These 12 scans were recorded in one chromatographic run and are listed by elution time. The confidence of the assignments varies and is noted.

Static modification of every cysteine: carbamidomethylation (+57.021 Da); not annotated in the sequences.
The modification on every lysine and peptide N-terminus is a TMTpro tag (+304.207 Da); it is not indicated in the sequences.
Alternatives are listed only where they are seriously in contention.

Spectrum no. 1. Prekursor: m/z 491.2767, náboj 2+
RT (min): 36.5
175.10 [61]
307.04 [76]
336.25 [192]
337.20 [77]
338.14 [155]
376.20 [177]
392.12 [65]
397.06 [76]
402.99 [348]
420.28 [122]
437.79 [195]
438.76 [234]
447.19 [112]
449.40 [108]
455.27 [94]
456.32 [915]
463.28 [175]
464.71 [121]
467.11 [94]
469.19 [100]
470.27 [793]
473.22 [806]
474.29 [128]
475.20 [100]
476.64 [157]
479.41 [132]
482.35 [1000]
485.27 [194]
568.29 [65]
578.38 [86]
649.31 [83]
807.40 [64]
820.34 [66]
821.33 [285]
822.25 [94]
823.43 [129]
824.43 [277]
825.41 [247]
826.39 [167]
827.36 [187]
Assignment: AAMASAR, probability 0.70
Neutral mass: 980.539 Da
Fragment ions: 175.10: y1; 376.20: b1; 447.19: b2; 482.35: prec-H2O²⁺; 578.38: b3; 649.31: b4; 807.40: b6

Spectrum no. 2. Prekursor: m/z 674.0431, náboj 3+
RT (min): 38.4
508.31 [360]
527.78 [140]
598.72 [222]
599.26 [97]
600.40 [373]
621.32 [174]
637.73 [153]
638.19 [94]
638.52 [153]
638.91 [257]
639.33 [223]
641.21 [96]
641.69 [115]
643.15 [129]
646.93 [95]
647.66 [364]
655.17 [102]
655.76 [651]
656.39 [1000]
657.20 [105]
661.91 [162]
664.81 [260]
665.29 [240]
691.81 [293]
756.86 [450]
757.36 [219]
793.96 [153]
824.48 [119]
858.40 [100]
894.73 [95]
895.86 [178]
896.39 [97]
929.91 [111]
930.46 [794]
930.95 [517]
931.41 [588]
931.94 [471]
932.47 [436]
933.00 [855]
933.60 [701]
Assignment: ESGKGEGSGDGK, probability 0.30
Neutral mass: 2019.107 Da
Fragment ions: 508.31: y2; 756.86: b10²⁺; 793.96: y11²⁺; 824.48: y6

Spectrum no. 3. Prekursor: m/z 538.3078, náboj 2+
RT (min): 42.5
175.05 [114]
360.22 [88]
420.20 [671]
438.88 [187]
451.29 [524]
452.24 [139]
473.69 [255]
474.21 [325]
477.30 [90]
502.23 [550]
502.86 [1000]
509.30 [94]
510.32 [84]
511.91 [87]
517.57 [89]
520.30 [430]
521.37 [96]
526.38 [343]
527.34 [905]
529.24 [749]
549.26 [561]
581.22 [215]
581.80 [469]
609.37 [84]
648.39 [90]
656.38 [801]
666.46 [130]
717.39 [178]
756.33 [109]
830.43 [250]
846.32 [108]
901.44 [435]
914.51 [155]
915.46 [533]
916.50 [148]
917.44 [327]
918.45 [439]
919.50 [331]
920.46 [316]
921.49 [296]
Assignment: DEPALAR, probability 0.90
Precursor error: +1.5 ppm
Neutral mass: 1074.601 Da
Fragment ions: 175.05: y1; 420.20: b1; 509.30: y5-H2O; 527.34: y5; 529.24: prec-H2O²⁺; 549.26: b2; 656.38: y6; 717.39: b4; 830.43: b5; 901.44: b6

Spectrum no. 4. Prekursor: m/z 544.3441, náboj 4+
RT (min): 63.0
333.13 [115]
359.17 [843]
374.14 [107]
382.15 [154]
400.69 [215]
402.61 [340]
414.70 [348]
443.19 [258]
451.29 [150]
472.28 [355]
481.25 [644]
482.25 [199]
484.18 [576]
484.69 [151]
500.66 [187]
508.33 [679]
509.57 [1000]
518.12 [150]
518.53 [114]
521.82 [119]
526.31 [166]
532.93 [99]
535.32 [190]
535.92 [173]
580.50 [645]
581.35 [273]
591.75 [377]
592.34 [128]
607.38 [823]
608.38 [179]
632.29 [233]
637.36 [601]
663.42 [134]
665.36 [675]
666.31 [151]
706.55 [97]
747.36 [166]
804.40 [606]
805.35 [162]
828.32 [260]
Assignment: not identified
Neutral mass: 2173.347 Da

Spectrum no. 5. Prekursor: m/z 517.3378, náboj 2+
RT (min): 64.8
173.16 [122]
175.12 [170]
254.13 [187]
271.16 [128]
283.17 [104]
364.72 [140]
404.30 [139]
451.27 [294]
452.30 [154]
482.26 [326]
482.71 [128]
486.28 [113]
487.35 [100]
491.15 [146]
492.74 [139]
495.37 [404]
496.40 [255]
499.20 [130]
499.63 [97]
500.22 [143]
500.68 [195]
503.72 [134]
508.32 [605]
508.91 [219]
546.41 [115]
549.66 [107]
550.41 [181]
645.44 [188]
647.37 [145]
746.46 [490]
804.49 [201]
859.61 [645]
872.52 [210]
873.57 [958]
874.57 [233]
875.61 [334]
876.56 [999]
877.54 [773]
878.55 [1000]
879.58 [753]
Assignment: GALTVLR, probability 0.50
Neutral mass: 1032.661 Da
Fragment ions: 175.12: y1; 271.16: y2-NH3; 508.32: prec-H2O²⁺; 546.41: b3; 647.37: b4; 746.46: b5; 859.61: b6

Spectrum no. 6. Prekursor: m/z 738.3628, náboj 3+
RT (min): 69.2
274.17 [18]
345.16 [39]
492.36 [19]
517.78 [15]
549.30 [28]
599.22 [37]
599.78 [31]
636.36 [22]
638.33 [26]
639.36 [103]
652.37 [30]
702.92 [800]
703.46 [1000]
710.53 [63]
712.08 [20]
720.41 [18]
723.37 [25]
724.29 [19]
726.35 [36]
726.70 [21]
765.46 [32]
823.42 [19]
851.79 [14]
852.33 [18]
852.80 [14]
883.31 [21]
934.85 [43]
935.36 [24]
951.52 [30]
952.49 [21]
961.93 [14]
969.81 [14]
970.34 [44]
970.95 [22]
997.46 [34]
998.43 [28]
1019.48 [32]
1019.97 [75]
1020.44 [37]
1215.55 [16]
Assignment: not identified
Neutral mass: 2212.067 Da

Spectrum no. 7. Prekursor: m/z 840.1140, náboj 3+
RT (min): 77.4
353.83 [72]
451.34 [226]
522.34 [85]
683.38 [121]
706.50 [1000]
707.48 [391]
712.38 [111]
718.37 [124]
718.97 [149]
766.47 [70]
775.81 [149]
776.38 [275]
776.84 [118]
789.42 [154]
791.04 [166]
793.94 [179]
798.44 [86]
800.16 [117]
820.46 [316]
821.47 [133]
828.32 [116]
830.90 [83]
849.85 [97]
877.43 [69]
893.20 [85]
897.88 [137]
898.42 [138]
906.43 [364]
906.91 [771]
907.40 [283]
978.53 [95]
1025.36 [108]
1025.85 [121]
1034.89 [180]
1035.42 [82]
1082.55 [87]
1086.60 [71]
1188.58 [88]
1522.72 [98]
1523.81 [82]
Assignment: none found
Neutral mass: 2517.320 Da

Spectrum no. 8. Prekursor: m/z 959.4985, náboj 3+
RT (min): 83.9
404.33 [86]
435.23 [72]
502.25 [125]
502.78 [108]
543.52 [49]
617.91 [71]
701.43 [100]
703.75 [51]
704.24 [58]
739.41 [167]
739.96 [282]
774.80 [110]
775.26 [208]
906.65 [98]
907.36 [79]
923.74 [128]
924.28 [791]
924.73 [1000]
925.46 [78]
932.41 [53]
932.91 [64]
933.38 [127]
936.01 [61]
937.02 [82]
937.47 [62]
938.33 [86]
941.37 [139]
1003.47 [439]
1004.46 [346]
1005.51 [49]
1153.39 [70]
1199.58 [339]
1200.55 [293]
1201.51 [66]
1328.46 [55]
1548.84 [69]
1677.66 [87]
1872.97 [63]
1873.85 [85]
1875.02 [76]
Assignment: none found
Neutral mass: 2875.474 Da

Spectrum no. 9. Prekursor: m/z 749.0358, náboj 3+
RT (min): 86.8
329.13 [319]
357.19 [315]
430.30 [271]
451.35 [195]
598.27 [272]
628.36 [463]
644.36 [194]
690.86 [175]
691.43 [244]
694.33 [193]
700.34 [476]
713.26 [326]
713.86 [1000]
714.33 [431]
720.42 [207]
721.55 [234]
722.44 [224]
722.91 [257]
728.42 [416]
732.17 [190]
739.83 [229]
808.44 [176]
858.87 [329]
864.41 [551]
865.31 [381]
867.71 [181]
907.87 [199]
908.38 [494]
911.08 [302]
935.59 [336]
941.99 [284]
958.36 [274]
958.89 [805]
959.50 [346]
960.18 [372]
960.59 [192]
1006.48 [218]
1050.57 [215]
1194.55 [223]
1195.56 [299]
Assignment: none found
Neutral mass: 2244.086 Da

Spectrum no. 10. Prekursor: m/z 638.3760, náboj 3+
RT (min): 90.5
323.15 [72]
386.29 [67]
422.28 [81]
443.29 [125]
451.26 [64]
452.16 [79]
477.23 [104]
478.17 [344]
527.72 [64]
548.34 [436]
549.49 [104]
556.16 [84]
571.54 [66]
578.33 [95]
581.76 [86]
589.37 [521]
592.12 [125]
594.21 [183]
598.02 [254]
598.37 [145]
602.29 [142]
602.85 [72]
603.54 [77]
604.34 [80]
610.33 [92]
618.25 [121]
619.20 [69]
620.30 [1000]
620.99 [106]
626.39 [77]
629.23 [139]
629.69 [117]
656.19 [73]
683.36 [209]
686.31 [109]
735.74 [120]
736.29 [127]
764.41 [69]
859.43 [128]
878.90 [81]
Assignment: not identified
Neutral mass: 1912.106 Da

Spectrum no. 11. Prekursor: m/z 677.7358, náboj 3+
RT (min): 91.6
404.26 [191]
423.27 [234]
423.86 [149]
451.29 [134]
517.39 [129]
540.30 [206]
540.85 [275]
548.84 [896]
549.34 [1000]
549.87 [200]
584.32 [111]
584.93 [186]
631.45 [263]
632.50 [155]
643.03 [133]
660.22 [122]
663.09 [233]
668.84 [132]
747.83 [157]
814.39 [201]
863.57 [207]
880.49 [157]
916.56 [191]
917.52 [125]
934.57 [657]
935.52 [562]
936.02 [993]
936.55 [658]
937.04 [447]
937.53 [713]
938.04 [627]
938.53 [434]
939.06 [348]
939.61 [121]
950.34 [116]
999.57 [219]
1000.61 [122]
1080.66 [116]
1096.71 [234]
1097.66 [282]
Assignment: unidentified
Neutral mass: 2030.186 Da

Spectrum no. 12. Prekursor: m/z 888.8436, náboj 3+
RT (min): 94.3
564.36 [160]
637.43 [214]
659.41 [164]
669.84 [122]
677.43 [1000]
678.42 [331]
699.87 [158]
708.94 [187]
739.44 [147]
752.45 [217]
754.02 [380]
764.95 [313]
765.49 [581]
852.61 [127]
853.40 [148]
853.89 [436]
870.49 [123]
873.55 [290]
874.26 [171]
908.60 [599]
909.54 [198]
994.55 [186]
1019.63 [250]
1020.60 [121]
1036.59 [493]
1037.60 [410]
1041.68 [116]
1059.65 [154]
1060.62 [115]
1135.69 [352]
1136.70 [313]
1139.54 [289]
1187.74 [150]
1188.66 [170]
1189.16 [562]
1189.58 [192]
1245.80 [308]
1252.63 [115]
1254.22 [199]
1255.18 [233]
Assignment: unassigned
Neutral mass: 2663.509 Da

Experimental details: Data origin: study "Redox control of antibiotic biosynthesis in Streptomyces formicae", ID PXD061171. The sample was obtained from Streptomyces formicae. Sample details: material: whole-cell biomass; medium: SFM agar; time: 5 days growth. Protease used: trypsin. The peptide ions were fragmented by CID; the mass spectrometer was Orbitrap Eclipse. Fragment masses are of low resolution, good to about 0.5 m/z.